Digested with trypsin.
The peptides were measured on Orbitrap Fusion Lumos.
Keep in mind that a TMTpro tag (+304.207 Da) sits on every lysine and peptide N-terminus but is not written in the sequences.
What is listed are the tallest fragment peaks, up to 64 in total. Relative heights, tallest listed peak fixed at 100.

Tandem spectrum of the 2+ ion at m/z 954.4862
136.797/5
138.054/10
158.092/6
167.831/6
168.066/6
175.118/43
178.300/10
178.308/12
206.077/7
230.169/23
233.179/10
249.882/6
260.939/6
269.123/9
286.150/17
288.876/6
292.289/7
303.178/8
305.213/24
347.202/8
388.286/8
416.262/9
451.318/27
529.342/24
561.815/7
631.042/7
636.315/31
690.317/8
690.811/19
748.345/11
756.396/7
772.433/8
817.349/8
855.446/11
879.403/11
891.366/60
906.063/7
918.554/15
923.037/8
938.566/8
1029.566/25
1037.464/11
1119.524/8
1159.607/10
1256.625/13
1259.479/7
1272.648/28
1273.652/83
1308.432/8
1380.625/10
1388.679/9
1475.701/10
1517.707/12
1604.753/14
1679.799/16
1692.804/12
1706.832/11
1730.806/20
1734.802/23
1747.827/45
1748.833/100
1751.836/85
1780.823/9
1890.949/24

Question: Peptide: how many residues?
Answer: 14 amino acid residues.

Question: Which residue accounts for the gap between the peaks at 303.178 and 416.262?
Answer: The difference is 113.084, which corresponds to leucine or isoleucine (L/I), residue mass 113.084.

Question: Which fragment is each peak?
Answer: 175.118 -> y1+ | 303.178 -> y2+ | 416.262 -> y3+ | 529.342 -> y4+ | 772.433 -> y6+ | 1029.566 -> y9+ | 1272.648 -> y11+ | 636.315 -> b3+ | 879.403 -> b5+ | 1037.464 -> b7+ | 158.092 -> y1-NH3+ | 286.150 -> y2-NH3+ | 1119.524 -> b8-NH3+ | 1475.701 -> b11-NH3+ | 305.213 -> intact tag

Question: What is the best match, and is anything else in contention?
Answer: SEDNEGTVNELLQR
Posterior probability: 99%

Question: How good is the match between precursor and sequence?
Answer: Taking 954.4851 as the calculated m/z, the error equals +1.1 ppm.

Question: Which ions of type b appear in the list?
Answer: b3, b5 and b7.

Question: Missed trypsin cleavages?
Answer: Missed sites: 0.

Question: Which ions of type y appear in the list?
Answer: y1, y2, y3, y4, y6, y9 and y11.